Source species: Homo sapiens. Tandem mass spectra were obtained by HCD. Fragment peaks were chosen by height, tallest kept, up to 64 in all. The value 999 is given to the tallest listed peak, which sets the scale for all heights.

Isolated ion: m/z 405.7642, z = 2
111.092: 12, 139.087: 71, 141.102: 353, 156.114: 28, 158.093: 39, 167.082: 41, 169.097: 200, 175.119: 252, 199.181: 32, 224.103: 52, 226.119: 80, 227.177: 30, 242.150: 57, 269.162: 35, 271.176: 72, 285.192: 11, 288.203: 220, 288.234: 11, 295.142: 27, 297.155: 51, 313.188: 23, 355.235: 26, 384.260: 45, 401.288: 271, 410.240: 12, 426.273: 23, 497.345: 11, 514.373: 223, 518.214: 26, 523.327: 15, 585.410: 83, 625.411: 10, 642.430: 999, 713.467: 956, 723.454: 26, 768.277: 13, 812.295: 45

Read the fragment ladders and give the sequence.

Precursor m/z 405.7642 at 2+ works out to 809.514 Da neutral mass.

y series (read from the C-terminus; start 19.018, water plus a proton):
y1 175.119: +156.101 = R
y2 288.203: +113.084 = L/I
y3 401.288: +113.085 = L/I
y4 514.373: +113.085 = L/I
y5 585.410: +71.037 = A
y6 642.430: +57.020 = G
y7 713.467: +71.037 = A
Last y ion to MH+: 97.05 = P

b-ion ladder, read starting at the N-terminus, from a single proton (1.007):
b2 169.097: +168.090 = a gap, perhaps A + P
b3 226.119: +57.022 = G
b4 297.155: +71.036 = A
b5 410.240: +113.085 = L/I
b6 523.327: +113.087 = L/I
Difference between MH+ less water and the last b ion: 269.18 = a gap, perhaps L/I + R

The peptide PAGALLLR is the match, with a theoretical mass of 809.512 Da. Telling L from I takes more than these masses.

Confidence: 99%
Identified fragments: 175.119 = y1, 288.203 = y2, 401.288 = y3, 514.373 = y4, 585.410 = y5, 642.430 = y6, 713.467 = y7, 169.097 = b2, 226.119 = b3, 297.155 = b4, 410.240 = b5, 523.327 = b6, 158.093 = y1-17, 271.176 = y2-17, 384.260 = y3-17, 497.345 = y4-17, 141.102 = a2, 269.162 = a4, 199.181 = LL-28 internal, 227.177 = LL internal, 242.150 = GAL internal, 313.188 = AGAL internal, 355.235 = GALL internal